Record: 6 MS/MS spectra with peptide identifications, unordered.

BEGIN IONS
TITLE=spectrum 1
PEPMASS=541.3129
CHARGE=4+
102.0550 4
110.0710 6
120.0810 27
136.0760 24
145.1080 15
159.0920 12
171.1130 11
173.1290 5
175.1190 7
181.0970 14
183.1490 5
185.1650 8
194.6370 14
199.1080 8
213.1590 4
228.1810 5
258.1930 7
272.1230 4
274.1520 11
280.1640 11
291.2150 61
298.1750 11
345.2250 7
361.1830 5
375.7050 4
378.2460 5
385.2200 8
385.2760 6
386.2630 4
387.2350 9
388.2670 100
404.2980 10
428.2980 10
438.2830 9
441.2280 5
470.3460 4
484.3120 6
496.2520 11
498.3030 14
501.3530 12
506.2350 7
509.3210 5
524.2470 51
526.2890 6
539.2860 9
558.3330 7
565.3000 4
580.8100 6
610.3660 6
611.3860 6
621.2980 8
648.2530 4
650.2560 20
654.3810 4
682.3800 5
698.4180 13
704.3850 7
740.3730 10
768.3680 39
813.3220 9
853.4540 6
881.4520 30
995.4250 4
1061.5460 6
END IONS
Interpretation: [iTRAQ4plex]-ESYPFLPTVIDGVVLPK[iTRAQ4plex] (0.99)
Peaks accounted for: 102.0550 [imm(E)], 120.0810 [imm(F)], 136.0760 [imm(Y)], 145.1080 [tag ion], 171.1130 [internal PT-CO], 181.0970 [internal PT-H2O], 185.1650 [internal VI-CO], 194.6370 [y2(2+)], 199.1080 [internal PT], 213.1590 [internal VI], 272.1230 [internal DGV], 274.1520 [b1], 280.1640 [internal PTV-H2O], 291.2150 [y1], 298.1750 [internal PTV], 361.1830 [b2], 388.2670 [y2], 496.2520 [a3], 501.3530 [y3], 506.2350 [b3-H2O], 524.2470 [b3], 526.2890 [internal PTVID], 621.2980 [b4], 740.3730 [a5], 768.3680 [b5], 853.4540 [a6], 881.4520 [b6], 1061.5460 [b8-H2O]

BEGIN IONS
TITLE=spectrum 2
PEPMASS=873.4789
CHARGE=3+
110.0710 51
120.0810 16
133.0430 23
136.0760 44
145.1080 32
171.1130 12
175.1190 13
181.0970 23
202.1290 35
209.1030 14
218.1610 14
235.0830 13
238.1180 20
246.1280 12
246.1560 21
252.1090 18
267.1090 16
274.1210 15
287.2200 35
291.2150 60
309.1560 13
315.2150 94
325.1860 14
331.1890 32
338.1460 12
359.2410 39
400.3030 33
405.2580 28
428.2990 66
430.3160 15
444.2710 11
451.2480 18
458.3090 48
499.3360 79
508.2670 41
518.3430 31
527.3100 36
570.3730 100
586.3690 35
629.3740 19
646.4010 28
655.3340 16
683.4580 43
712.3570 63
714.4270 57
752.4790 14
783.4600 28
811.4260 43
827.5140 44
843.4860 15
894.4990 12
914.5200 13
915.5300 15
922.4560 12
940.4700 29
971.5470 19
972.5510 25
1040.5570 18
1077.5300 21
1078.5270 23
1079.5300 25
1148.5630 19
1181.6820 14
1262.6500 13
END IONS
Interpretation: [iTRAQ4plex]-TLVQQLYTTLC[Carbamidomethyl]IEQHQLNK[iTRAQ4plex] (0.99)
Peaks accounted for: 110.0710 [imm(H)], 133.0430 [imm(C(cam))], 136.0760 [imm(Y)], 145.1080 [tag ion], 218.1610 [a1], 246.1560 [b1], 291.2150 [y1], 359.2410 [b2], 405.2580 [y2], 430.3160 [a3], 458.3090 [b3], 518.3430 [y3], 586.3690 [b4], 629.3740 [y4-NH3], 646.4010 [y4], 714.4270 [b5], 783.4600 [y5], 827.5140 [b6], 894.4990 [y6-NH3], 1040.5570 [y7]

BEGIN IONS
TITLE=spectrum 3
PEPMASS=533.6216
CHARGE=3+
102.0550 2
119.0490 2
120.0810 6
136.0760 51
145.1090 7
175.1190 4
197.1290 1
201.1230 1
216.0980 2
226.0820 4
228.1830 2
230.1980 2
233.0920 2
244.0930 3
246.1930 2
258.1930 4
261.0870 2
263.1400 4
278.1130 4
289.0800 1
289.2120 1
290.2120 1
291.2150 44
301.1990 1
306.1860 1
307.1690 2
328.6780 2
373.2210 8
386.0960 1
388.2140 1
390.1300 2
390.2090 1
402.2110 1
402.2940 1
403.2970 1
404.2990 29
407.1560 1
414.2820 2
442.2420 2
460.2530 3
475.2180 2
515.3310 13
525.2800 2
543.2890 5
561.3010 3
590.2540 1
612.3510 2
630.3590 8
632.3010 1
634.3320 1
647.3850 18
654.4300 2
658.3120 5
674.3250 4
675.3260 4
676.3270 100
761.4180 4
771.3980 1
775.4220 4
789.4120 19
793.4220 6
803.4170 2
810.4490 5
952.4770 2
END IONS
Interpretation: [iTRAQ4plex]-LDSTDIYNELK[iTRAQ4plex] (0.99)
Peaks accounted for: 102.0550 [imm(E)], 136.0760 [imm(Y)], 145.1090 [tag ion], 216.0980 [internal NE-CO], 226.0820 [internal NE-H2O], 230.1980 [a1], 244.0930 [internal NE], 258.1930 [b1], 278.1130 [internal YN], 291.2150 [y1], 373.2210 [b2], 404.2990 [y2], 407.1560 [internal YNE], 442.2420 [b3-H2O], 460.2530 [b3], 515.3310 [y3-H2O], 543.2890 [b4-H2O], 561.3010 [b4], 630.3590 [y4-NH3], 647.3850 [y4], 658.3120 [b5-H2O], 676.3270 [b5], 761.4180 [a6], 771.3980 [b6-H2O], 789.4120 [b6], 793.4220 [y5-NH3], 810.4490 [y5], 952.4770 [b7]

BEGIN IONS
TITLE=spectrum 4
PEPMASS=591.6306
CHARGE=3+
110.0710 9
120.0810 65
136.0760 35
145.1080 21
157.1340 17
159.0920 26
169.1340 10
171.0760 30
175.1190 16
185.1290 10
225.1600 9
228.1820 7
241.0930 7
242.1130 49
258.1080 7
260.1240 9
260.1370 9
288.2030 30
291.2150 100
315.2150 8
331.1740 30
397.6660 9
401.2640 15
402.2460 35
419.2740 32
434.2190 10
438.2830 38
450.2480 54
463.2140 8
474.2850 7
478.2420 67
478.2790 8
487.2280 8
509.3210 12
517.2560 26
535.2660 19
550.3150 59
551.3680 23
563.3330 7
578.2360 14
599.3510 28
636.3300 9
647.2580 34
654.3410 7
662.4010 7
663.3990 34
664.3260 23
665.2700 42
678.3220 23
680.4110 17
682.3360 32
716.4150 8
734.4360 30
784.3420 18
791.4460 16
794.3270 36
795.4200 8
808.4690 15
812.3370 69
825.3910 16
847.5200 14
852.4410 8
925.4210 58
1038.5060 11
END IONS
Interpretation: [iTRAQ4plex]-QEFEFWYPVDLR (0.90)
Peaks accounted for: 120.0810 [imm(F)], 136.0760 [imm(Y)], 145.1080 [tag ion], 159.0920 [imm(W)], 175.1190 [y1], 288.2030 [y2], 599.3510 [y5], 678.3220 [b4], 825.3910 [b5]

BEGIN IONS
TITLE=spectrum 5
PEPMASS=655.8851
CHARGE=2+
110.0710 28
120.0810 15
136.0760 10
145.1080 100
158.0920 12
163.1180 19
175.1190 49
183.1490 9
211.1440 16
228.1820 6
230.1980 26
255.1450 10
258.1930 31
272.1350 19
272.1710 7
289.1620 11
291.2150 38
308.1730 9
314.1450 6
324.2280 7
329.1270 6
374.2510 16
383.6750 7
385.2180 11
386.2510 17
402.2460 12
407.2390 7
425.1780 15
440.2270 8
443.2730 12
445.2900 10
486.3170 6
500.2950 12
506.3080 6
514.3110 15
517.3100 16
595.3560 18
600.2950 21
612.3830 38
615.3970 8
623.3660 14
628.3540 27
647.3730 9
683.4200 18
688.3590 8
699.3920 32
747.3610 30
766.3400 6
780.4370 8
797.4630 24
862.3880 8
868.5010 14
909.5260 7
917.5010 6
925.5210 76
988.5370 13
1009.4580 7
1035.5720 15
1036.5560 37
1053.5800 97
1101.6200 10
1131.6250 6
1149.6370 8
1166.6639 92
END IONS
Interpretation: [iTRAQ4plex]-IQGANAPLINR (0.99)
Peaks accounted for: 145.1080 [tag ion], 158.0920 [y1-NH3], 175.1190 [y1], 183.1490 [internal PL-CO], 211.1440 [internal PL], 230.1980 [a1], 258.1930 [b1], 272.1350 [y2-NH3], 289.1620 [y2], 314.1450 [internal GANA], 324.2280 [internal PLI], 385.2180 [y3-NH3], 386.2510 [b2], 402.2460 [y3], 443.2730 [b3], 486.3170 [a4], 514.3110 [b4], 595.3560 [y5-NH3], 612.3830 [y5], 628.3540 [b5], 647.3730 [parent-NH3(2+)], 683.4200 [y6], 699.3920 [b6], 780.4370 [y7-NH3], 797.4630 [y7], 868.5010 [y8], 909.5260 [b8], 925.5210 [y9], 1036.5560 [y10-NH3], 1053.5800 [y10]

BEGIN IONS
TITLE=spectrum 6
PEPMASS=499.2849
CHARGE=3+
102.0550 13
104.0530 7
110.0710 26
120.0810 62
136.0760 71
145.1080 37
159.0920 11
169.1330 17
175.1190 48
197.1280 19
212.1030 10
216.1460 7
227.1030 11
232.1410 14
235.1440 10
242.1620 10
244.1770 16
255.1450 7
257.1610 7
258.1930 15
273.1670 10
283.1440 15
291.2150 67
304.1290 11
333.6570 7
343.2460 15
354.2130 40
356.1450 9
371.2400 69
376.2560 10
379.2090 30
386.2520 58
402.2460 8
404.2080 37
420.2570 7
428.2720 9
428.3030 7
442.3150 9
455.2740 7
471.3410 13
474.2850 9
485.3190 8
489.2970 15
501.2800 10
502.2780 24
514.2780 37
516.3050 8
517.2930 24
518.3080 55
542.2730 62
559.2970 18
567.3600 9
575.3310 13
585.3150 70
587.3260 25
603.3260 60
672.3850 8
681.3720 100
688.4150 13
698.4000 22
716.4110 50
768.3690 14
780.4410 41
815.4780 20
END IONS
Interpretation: [iTRAQ4plex]-PPYTIVYFPVR (0.99)
Peaks accounted for: 120.0810 [imm(F)], 136.0760 [imm(Y)], 145.1080 [tag ion], 169.1330 [internal PV-CO], 175.1190 [y1], 197.1280 [internal PV], 242.1620 [b1], 257.1610 [y2-NH3], 354.2130 [y3-NH3], 371.2400 [y3], 474.2850 [a3], 501.2800 [y4-NH3], 502.2780 [b3], 518.3080 [y4], 575.3310 [a4], 585.3150 [b4-H2O], 603.3260 [b4], 681.3720 [y5], 688.4150 [a5], 698.4000 [b5-H2O], 716.4110 [b5], 780.4410 [y6], 815.4780 [b6]

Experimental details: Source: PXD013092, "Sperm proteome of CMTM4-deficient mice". The analysed material came from Mus musculus. Sample details: material: sperm; itraq mix: Cmtm4 knockout and wild type. Digestion of the proteins employed trypsin. MS instrument: Q Exactive.